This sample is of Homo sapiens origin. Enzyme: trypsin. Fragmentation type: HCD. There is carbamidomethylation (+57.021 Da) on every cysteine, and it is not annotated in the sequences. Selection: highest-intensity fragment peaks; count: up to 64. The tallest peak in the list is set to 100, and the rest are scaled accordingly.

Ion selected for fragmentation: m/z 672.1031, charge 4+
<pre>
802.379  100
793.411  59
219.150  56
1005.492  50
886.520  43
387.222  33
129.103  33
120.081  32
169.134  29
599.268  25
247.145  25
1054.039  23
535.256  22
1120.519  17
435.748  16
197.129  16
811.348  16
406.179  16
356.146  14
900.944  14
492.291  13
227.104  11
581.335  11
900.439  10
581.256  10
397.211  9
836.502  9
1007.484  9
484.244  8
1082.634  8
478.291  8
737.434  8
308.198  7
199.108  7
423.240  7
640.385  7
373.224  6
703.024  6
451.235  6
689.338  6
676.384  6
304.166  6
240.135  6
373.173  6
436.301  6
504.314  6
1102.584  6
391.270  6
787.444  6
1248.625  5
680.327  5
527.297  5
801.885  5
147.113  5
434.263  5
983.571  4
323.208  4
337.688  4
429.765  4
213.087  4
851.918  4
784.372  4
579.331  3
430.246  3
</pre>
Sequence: VFGFKPPIPVPEQ(+0.98)KDPDPDFSTVK (confident, 99%)
Molecular formula: C127H189N27O37; Precursor mass error: +3.5 ppm; Intensity explained: 83%; Organism: Homo sapiens; Precursor neutral mass: 2684.383 Da
Fragment matches: 120.081: F immonium | 129.103: y1-H2O | 147.113: y1 | 169.134: internal PV-CO | 197.129: internal PV | 199.108: internal PE-CO | 213.087: internal DP | 219.150: a2 | 227.104: internal PE | 247.145: b2 | 304.166: b3 | 308.198: internal PPI | 323.208: internal KPP | 356.146: internal PEQ(+0.98) | 373.173: internal Q(+0.98)KD | 373.224: internal FKP | 387.222: b7²⁺ | 397.211: y7²⁺ | 423.240: a4 | 430.246: internal GFKP | 434.263: y4 | 451.235: b4 | 484.244: internal PEQ(+0.98)K | 492.291: b9²⁺ | 535.256: y14³⁺ | 579.331: b5 | 581.335: y5 | 599.268: internal PEQ(+0.98)KD | 676.384: b6 | 680.327: y12-H2O²⁺ | 689.338: y12²⁺ | 703.024: y19³⁺ | 793.411: y7 | 802.379: y14²⁺ | 851.918: y15²⁺ | 886.520: b8 | 900.439: y16²⁺ | 900.944: y16²⁺ iso1 | 983.571: b9 | 1005.492: y9 | 1054.039: y19²⁺ | 1082.634: b10 | 1120.519: y10 | 1248.625: y11